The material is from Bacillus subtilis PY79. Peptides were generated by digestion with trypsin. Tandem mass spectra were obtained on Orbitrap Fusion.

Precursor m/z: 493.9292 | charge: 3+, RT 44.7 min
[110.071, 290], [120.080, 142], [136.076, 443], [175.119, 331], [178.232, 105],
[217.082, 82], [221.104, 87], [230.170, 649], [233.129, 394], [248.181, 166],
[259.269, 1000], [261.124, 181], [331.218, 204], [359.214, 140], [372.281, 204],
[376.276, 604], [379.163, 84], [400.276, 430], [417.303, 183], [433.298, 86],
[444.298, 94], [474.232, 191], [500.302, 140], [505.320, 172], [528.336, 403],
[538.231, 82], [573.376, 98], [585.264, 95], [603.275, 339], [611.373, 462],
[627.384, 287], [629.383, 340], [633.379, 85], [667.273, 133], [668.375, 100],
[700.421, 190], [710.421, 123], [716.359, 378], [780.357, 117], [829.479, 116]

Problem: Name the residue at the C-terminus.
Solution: R, arginine.

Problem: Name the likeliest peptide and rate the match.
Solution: [TMT6plex]-GIQTALEM[Oxidation]TDR
Conf.: very high, 99%

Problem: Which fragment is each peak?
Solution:
175.119 → y1
230.170 → intact tag
372.281 → a2
400.276 → b2
474.232 → y4-CH4SO
528.336 → b3
538.231 → y4
603.275 → y5-CH4SO
611.373 → b4-H2O
629.383 → b4
667.273 → y5
700.421 → b5
716.359 → y6-CH4SO
780.357 → y6

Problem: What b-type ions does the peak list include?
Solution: b2, b3, b4 and b5.

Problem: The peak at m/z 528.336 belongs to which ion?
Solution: The peak at m/z 528.336 comes from b3, that is, the first 3 residues (GIQ), charge 1+.